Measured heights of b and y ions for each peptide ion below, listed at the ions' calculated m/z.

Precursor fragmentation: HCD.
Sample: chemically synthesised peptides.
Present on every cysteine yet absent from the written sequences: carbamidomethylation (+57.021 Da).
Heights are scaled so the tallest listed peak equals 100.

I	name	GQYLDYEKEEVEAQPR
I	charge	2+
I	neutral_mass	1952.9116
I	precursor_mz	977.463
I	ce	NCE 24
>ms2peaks
884.923 : 100.0 "y14++"
957.464 : 73.4 "y8"
1492.691 : 71.5 "y12"
1085.559 : 65.9 "y9"
1377.664 : 65.5 "y11"
272.172 : 58.2 "y2"
349.151 : 55.0 "b3"
1214.601 : 53.7 "y10"
803.391 : 49.6 "y13++"
471.267 : 48.7 "y4"
600.310 : 46.2 "y5"
186.087 : 43.1 "b2"
689.336 : 33.5 "y11++"
746.849 : 31.6 "y12++"
828.421 : 31.3 "y7"
1354.616 : 29.3 "b11"
577.262 : 29.1 "b5"
869.368 : 28.3 "b7"
400.230 : 26.5 "y3"
699.378 : 25.9 "y6"
1255.548 : 25.8 "b10"
1483.659 : 25.4 "b12"
1126.505 : 24.4 "b9"
1682.754 : 24.0 "b14"
1605.776 : 19.2 "y13"
740.325 : 14.2 "b6"
1768.839 : 10.6 "y14"
997.463 : 9.8 "b8"
462.235 : 9.8 "b4"
1554.696 : 9.6 "b13"
948.952 : 7.6 "y15++"
175.119 : 6.4 "y1"

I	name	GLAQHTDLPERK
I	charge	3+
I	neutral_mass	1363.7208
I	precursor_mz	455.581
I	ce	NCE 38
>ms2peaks
529.309 : 100.0 "y4"
642.393 : 59.5 "y5"
858.468 : 47.9 "y7"
171.113 : 46.6 "b2"
498.267 : 38.3 "y8++"
147.113 : 33.8 "y1"
757.420 : 31.0 "y6"
432.257 : 20.6 "y3"
303.214 : 20.3 "y2"
995.527 : 19.2 "y8"
265.158 : 18.9 "y4++"
723.342 : 14.7 "b7"
597.815 : 12.5 "y10++"

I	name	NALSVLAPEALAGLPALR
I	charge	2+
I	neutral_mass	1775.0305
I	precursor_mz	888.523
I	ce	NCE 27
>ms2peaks
1107.652 : 100.0 "y11"
1178.689 : 37.0 "y12"
1291.773 : 28.9 "y13"
456.293 : 14.1 "y4"
299.171 : 12.1 "b3"
626.398 : 8.5 "y6"
598.356 : 7.8 "b6"
1477.874 : 7.6 "y15"
669.393 : 7.5 "b7"
186.087 : 7.3 "b2"
697.436 : 7.1 "y7"
554.330 : 6.8 "y11++"
485.272 : 5.9 "b5"
1390.842 : 5.5 "y14"
966.525 : 4.7 "b10"
386.203 : 4.0 "b4"

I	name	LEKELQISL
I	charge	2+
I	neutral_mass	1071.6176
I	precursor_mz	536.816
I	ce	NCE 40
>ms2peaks
219.134 : 100.0 "y2"
132.102 : 94.6 "y1"
243.134 : 52.3 "b2"
500.271 : 42.3 "b4"
741.414 : 37.7 "b6"
371.229 : 35.7 "b3"
613.356 : 35.5 "b5"

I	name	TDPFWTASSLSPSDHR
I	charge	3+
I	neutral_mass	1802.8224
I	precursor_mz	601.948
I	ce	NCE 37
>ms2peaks
312.178 : 100.0 "y2"
611.290 : 68.3 "y5"
698.322 : 42.6 "y6"
306.148 : 27.7 "y5++"
514.237 : 22.5 "y4"
175.119 : 17.7 "y1"
217.082 : 16.7 "b2"
985.470 : 13.0 "y9"
1056.507 : 11.4 "y10"
898.438 : 9.9 "y8"
1157.555 : 9.9 "y11"
349.664 : 9.2 "y6++"
811.406 : 9.1 "y7"
672.321 : 4.8 "y12++"
427.205 : 3.9 "y3"
1343.634 : 3.3 "y12"
314.135 : 2.4 "b3"
647.282 : 2.2 "b5"
461.203 : 1.7 "b4"
493.239 : 1.6 "y9++"
794.381 : 1.6 "y14++"
579.281 : 1.3 "y11++"
257.622 : 1.1 "y4++"
819.367 : 1.1 "b7"
748.330 : 0.7 "b6"
449.723 : 0.6 "y8++"
406.206 : 0.6 "y7++"
156.593 : 0.3 "y2++"

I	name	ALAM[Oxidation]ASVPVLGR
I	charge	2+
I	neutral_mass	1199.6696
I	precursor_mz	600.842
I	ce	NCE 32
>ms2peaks
541.346 : 100.0 "y5"
798.483 : 76.5 "y8"
727.446 : 57.1 "y7"
256.166 : 23.5 "b3"
185.128 : 23.2 "b2"
640.414 : 23.1 "y6"
945.519 : 16.6 "y9"
1016.556 : 15.0 "y10"
403.201 : 10.9 "b4"
232.140 : 8.6 "y2"
473.263 : 5.7 "y9++"
474.238 : 4.7 "b5"
345.224 : 4.6 "y3"
508.781 : 4.3 "y10++"
175.119 : 4.1 "y1"
561.270 : 3.0 "b6"
565.324 : 2.0 "y11++"

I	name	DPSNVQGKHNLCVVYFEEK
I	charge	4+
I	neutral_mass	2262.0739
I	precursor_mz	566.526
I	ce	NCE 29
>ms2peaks
715.330 : 100.0 "y5"
552.266 : 46.9 "y4"
814.398 : 34.5 "y6"
725.349 : 32.4 "b13++"
675.815 : 26.4 "b12++"
147.113 : 22.5 "y1"
276.155 : 20.9 "y2"
684.339 : 20.5 "y17+++"
450.879 : 17.6 "b12+++"
213.087 : 15.7 "b2"
405.198 : 13.0 "y3"
358.169 : 12.3 "y5++"
913.467 : 11.1 "y7"
513.230 : 9.6 "b5"
539.257 : 9.4 "b10++"
774.883 : 8.4 "b14++"
595.799 : 7.2 "b11++"
1073.497 : 7.0 "y8"
300.119 : 5.5 "b3"
483.902 : 5.2 "b13+++"
414.162 : 5.2 "b4"
641.289 : 5.0 "b6"
716.690 : 4.6 "y18+++"
811.903 : 4.3 "y13++"
407.703 : 3.3 "y6++"
457.237 : 3.0 "y7++"
276.637 : 2.0 "y4++"

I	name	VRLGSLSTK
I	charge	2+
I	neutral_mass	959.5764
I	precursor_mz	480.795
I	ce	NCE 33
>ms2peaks
147.113 : 100.0 "y1"
713.430 : 82.3 "b7"
626.398 : 72.8 "b6"
248.160 : 69.4 "y2"
513.314 : 46.8 "b5"
814.478 : 37.1 "b8"
335.193 : 34.9 "y3"
705.414 : 22.4 "y7"
256.177 : 13.5 "b2"
592.330 : 10.0 "y6"
357.219 : 7.5 "b7++"
431.261 : 4.3 "y8++"
448.277 : 4.1 "y4"
426.282 : 4.0 "b4"
369.261 : 2.7 "b3"
535.309 : 2.7 "y5"
313.703 : 2.3 "b6++"
257.161 : 1.3 "b5++"
861.515 : 1.0 "y8"
407.743 : 0.5 "b8++"

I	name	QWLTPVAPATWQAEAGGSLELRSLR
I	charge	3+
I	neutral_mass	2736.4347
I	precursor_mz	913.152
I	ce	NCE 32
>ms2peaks
1105.090 : 100.0 "y21++"
971.511 : 35.3 "y18++"
315.145 : 28.2 "b2"
1155.614 : 28.0 "y22++"
428.229 : 22.1 "b3"
1007.029 : 18.4 "y19++"
1212.156 : 17.4 "y23++"
175.119 : 8.8 "y1"
529.277 : 8.3 "b4"
1056.563 : 7.3 "y20++"
644.420 : 6.7 "y5"
922.984 : 3.0 "y17++"
887.466 : 2.7 "y16++"
836.942 : 2.6 "y15++"
679.873 : 2.4 "y13++"
743.902 : 2.3 "y14++"
375.235 : 2.3 "y3"
288.203 : 1.9 "y2"